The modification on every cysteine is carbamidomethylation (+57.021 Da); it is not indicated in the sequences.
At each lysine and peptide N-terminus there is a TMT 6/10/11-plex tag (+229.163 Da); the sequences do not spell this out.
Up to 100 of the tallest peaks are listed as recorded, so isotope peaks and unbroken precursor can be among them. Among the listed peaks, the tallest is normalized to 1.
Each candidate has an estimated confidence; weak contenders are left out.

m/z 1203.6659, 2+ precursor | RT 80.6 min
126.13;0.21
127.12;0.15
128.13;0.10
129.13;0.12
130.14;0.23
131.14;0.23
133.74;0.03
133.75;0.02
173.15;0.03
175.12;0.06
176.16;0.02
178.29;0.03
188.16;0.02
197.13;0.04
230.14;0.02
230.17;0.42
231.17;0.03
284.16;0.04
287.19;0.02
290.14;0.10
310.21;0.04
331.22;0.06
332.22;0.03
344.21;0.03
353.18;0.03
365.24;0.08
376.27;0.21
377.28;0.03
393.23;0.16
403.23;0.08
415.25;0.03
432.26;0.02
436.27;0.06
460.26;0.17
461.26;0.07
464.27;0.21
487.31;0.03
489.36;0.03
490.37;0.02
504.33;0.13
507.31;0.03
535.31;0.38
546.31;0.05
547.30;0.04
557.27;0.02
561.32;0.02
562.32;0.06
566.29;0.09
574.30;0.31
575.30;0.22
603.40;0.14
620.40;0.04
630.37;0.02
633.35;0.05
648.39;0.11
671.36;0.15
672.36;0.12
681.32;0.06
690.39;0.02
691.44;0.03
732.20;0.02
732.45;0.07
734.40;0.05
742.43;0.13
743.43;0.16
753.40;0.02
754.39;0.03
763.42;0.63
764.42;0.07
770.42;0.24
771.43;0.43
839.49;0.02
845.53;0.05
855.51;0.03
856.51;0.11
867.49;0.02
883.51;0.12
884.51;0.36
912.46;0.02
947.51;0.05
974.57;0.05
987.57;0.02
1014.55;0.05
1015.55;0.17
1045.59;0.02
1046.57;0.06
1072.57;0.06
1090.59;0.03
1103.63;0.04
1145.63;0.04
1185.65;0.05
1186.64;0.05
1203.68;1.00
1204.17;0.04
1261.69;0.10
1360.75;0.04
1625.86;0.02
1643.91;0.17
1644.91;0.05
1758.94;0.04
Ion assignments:
376.27: y1 +K
504.33: y2 +Q
603.40: y3 +V
732.45: y4 +E
845.53: y5 +L
974.57: y6 +E
1103.63: y7 +E
1261.69: y9 +SA
1360.75: y10 +V
1643.91: y13 +PSV
1758.94: y14 +D
393.23: b1 +Y
464.27: b2 +A
535.31: b3 +A
648.39: b4 +I
763.42: b5 +D
947.51: b7 +PS
1046.57: b8 +V
1145.63: b9 +V
487.31: y2-NH3
365.24: a1
436.27: a2
507.31: a3
620.40: a4
284.16: internal-PSV
230.17: intact tag
126.13: reporter ion
127.12: reporter ion
128.13: reporter ion
129.13: reporter ion
130.14: reporter ion
131.14: reporter ion
231.17: intact tag isotope
377.28: y1 isotope
764.42: b5 isotope
1644.91: y13 isotope
Sequences that fit: {"YAAIDPSVVSAEELEVQK": "99%"}
Chemical formula: C102[13C]8H178N22[15N]2O35
Calculated monoisotopic mass: 2405.3096 Da
Precursor mass error: +3.2 ppm
Intensity explained: 45%
Bond coverage: 15 of 17
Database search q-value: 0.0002
Source protein: Maspardin (Spg21, Q9CQC8)
Organism: Mus musculus

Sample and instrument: Species in the dataset: Homo sapiens and Mus musculus. Sample conditions: method: TMT isobaric labelling, high pH reversed-phase fractionation, nanoLC-MS/MS DDA; fraction: fraction 10. Proteins were proteolysed with trypsin. The method of fragmentation was HCD.